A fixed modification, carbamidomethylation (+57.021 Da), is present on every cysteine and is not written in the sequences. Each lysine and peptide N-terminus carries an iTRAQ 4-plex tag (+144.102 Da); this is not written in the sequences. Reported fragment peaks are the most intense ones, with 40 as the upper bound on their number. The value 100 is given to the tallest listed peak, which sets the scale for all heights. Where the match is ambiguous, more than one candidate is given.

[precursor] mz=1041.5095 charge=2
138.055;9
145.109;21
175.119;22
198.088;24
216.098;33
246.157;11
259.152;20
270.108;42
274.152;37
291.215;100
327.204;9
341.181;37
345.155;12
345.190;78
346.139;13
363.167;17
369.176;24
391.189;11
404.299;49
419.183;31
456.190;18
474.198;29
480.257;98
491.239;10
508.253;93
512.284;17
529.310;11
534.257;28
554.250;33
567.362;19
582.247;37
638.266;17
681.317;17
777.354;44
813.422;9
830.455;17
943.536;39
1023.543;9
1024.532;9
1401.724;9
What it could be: {"NCYVSQQDLGPFPSGIR": "99%"}
Modifications: only the fixed ones
Elemental formula: C88[13C]3H140N25[15N]O28S
Share of listed intensity explained: 25%
Cleavages seen: 8 of 16
Source protein: Sphingomyelin phosphodiesterase 2 (Smpd2, O70572)
Protein positions: 220-236
Measured neutral mass: 2081.004 Da
Identified fragments: whole tag at 145.109, y(1) at 175.119, b(1) at 259.152, a(2) at 391.189, b(2) at 419.183, y(5)-NH3 at 512.284, y(5) at 529.310, a(3) at 554.250, b(3) at 582.247, b(4) at 681.317, y(8)-NH3 at 813.422, y(8) at 830.455, y(9) at 943.536, y(13) at 1401.724

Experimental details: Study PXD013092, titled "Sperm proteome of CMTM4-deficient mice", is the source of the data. The sample was prepared from Mus musculus. Sample conditions: material: sperm; itraq mix: Cmtm4 knockout and wild type. Proteolysis: trypsin. For these measurements the instrument was Q Exactive.